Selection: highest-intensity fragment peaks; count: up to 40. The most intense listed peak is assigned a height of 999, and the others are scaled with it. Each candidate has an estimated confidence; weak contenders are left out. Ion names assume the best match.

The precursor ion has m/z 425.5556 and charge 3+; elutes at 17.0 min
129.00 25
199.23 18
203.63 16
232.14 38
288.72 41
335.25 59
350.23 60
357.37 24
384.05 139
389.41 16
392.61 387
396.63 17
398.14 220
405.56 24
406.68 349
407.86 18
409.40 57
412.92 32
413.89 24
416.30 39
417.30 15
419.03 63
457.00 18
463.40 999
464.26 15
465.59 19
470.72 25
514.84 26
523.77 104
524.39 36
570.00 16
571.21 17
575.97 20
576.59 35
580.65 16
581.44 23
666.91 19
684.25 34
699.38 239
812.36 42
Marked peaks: y4 463.40 | b7(2+) 406.68 | b6 699.38 | b7-H2O(2+) 398.14 | b6(2+) 350.23 | y2 335.25 | y5(2+) 288.72 | y5 576.59 | b3 357.37 | y10(2+) 581.44 | y4 M+1 464.26
Peptide candidates:
1. LKDVNEIGAC[+57.0215]R (99%)
Elemental formula: C52H91N17O18S | Error: +0.1 ppm | Matched intensity: 61% | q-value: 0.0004 | Neutral mass: 1273.645 Da

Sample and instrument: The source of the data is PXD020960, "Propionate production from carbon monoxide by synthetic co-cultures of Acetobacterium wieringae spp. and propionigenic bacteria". Species listed for the study: Acetobacterium wieringae and Anaerotignum neopropionicum DSM 3847. Recorded for this sample: strain: Acetobacterium wieringae strain JM + Anaerotignum neopropionicum DSM 3847; material: cell pellet; treatment: carbon monoxide with 20 mM acetate; medium: basal medium with 1 mM formate, 0.1 g/L yeast extract, 20 mM acetate, CO/N2/CO2 (50:30:20) headspace; time: day 15; extract: SDS lysate, in-gel trypsin digest; fraction: gel slice 1. The enzyme used for digestion was trypsin. Setup: LTQ Orbitrap, CID. MS2 resolution: low (0.5 m/z tolerance).